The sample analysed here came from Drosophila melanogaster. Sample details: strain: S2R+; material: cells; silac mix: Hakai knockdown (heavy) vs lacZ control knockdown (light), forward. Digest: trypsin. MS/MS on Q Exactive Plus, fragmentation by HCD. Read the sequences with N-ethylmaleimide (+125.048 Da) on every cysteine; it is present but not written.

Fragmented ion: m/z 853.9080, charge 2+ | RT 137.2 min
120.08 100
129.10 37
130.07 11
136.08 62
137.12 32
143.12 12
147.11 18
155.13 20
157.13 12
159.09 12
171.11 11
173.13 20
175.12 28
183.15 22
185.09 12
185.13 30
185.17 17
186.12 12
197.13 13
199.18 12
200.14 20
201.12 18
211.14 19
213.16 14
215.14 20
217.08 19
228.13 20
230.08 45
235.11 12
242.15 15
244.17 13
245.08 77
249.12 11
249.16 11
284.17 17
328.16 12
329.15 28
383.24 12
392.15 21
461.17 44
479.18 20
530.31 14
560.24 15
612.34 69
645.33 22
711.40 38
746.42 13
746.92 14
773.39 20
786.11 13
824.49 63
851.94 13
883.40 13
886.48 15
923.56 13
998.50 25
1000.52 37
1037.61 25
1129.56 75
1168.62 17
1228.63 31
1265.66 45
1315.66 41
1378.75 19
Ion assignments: 155.13 [y1], 284.17 [y2], 383.24 [y3], 530.31 [y4], 645.33 [y5], 773.39 [y6], 886.48 [y7], 1000.52 [y8], 1129.56 [y9], 1228.63 [y10], 1315.66 [y11], 245.08 [b2], 392.15 [b3], 479.18 [b4], 137.12 [y1-H2O], 461.17 [b4-H2O], 560.24 [b5-H2O], 217.08 [a2], 120.08 [immonium F]
Candidate: DEFSVENLQDFVEK[Label:13C(6)15N(2)]
ID confidence: 99%
PTMs: a heavy SILAC label on K14; Chemical formula: C69[13C]6H111N15[15N]2O28; Calculated mass: 1705.7926 Da; Matched intensity: 39%; Observed mass: 1705.801 Da